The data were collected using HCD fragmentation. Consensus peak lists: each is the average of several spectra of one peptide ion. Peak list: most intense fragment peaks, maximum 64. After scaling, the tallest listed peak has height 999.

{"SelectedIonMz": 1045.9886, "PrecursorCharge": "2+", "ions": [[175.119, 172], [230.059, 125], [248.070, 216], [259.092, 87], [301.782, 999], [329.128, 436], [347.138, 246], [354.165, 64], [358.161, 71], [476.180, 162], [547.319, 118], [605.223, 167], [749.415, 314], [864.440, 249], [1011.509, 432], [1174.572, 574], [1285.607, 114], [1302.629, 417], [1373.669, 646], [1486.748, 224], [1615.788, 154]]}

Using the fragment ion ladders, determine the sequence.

A precursor at m/z 1045.9886 with charge 2+ means a neutral mass of 2089.963 Da.

In the y series, reading runs from the C-terminus and begins at water plus a proton (19.018):
y1 175.119: +156.101 = R
y? 547.319: +372.200 = residues left unassigned
y? 749.415: +202.096 = a gap (could be A + M, or C + V, or T + T, in either order)
y? 864.440: +115.025 = D
y? 1011.509: +147.069 = F
y? 1174.572: +163.063 = Y
y? 1302.629: +128.057 = Q
y? 1373.669: +71.040 = A
y? 1486.748: +113.079 = L/I
y? 1615.788: +129.040 = E
Last y ion to whole peptide (MH+): 475.18 = residues left unassigned

b ions in order from the N-terminus, measured from a proton (1.007):
b? 248.070: +247.063 = residues left unassigned
b? 347.138: +99.068 = V
b? 476.180: +129.042 = E
b? 605.223: +129.043 = E

So far the sequence reads <gap 247.063>VEELAQYFD<gap 202.096><gap 372.200>R, with masses in place of the unread parts. Leu and Ile weigh the same, so both are written L.

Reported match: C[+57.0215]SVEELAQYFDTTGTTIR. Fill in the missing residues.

The gap of 247.063 is C[+57.0215]S, calculated 247.063.
The gap of 202.096 is TT, calculated 202.095.
The gap of 372.200 is GTTI, calculated 372.201.
Whole peptide: calculated 2089.963 Da, measured 2089.963.

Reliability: 99%
Peak annotations:
| m/z | ion |
|---|---|
| 175.119 | y1 |
| 230.059 | b2-H2O |
| 248.070 | b2 |
| 259.092 | int EE |
| 329.128 | b3-H2O |
| 347.138 | b3 |
| 358.161 | int VEE |
| 476.180 | b4 |
| 547.319 | y5 |
| 605.223 | b5 |
| 749.415 | y7 |
| 864.440 | y8 |
| 1011.509 | y9 |
| 1174.572 | y10 |
| 1285.607 | y11-NH3 |
| 1302.629 | y11 |
| 1373.669 | y12 |
| 1486.748 | y13 |
| 1615.788 | y14 |